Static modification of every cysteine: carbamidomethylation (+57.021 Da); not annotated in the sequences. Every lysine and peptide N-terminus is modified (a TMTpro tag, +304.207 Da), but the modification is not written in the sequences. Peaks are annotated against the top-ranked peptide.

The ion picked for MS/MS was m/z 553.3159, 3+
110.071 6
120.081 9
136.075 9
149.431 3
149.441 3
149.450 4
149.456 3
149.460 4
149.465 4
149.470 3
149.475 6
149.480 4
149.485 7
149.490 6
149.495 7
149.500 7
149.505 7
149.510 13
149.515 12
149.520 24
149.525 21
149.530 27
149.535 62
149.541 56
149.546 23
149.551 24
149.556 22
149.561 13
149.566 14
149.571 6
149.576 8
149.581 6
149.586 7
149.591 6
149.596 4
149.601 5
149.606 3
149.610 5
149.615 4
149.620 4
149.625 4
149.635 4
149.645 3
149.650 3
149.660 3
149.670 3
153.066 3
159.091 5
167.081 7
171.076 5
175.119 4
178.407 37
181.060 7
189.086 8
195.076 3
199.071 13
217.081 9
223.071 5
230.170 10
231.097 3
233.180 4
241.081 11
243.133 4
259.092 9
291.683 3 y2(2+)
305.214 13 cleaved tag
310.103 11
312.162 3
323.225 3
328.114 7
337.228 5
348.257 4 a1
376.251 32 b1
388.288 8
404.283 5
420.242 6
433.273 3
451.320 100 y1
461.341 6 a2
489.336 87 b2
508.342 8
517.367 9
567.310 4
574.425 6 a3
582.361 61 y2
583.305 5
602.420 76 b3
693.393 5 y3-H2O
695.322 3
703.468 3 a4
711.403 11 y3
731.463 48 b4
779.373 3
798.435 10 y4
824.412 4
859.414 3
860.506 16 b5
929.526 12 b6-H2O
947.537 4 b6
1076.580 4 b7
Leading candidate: ALIEESEMK (near certain)
Formula: C60[13C]14H126N12[15N]4O23S
Monoisotopic mass: 1656.9254 Da
Matched intensity: 41%
Protein match: Lysine-specific demethylase 5B (KDM5B, Q9UGL1)
Taxon: Homo sapiens
Measured neutral mass: 1656.926 Da
Order not fixed by the main ion series: none

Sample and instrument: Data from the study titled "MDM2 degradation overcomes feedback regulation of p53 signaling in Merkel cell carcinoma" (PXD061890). The sample was prepared from Homo sapiens. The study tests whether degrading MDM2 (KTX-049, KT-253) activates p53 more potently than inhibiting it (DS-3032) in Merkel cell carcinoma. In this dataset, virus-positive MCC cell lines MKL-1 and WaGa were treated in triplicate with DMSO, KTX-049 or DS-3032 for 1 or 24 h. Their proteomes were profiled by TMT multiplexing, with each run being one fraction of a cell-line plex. Cleaved with trypsin. Peptides were fragmented with HCD and the spectra were recorded on Orbitrap Fusion Lumos.